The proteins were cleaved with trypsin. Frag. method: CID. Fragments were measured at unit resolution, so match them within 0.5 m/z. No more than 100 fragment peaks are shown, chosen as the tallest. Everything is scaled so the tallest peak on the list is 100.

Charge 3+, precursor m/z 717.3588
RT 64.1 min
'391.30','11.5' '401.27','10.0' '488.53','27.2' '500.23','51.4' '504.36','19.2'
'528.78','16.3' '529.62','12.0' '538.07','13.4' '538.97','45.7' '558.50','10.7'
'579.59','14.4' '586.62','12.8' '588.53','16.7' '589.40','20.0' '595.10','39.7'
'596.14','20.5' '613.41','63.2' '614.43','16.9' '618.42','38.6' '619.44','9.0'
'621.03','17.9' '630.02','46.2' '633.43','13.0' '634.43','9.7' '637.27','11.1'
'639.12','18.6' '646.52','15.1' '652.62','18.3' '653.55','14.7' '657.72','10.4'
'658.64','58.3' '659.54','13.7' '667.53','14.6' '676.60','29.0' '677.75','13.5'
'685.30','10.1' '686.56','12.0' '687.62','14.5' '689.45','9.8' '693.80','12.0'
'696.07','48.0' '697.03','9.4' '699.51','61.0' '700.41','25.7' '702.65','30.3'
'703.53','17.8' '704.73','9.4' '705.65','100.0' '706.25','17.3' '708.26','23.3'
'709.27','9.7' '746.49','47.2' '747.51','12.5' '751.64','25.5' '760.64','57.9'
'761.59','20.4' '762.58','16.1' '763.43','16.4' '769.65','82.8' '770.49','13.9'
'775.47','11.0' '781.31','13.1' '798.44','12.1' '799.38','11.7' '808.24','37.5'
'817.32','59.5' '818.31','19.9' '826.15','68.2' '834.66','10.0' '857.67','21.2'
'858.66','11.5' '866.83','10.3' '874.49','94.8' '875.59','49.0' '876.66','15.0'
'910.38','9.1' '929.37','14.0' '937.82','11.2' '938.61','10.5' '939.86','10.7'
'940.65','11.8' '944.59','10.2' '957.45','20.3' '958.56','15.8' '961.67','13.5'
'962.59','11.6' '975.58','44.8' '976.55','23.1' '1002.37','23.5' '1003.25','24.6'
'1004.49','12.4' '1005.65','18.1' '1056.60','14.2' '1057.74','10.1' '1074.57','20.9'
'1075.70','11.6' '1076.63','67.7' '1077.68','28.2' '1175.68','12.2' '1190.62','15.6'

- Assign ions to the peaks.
  504.36: y4 | 618.42: y5 +N | 746.49: y6 +Q | 1076.63: y10 | 538.97: y10^2 | 696.07: y13^2 +NTV | 769.65: y14^2 +F | 826.15: y15^2 +I | 401.27: b4 | 500.23: b5 +V | 613.41: b6 +I | 1074.57: b10 | 538.07: b10^2 | 667.53: b13^2 +TTG | 658.64: b13-H2O^2 | 588.53: y11^2 or b11^2 | 630.02: b12-H2O^2 or y12-H2O^2 | 639.12: y12^2 or b12^2 | 874.49: y8 or b8 | 975.58: y9 or b9 | 1175.68: y11 or b11 | 614.43: b6+i | 619.44: y5+i | 747.51: y6+i | 1075.70: b10+i | 1077.68: y10+i

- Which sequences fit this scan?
  AAEEVIFNTVTTGAQNDIEK 0.99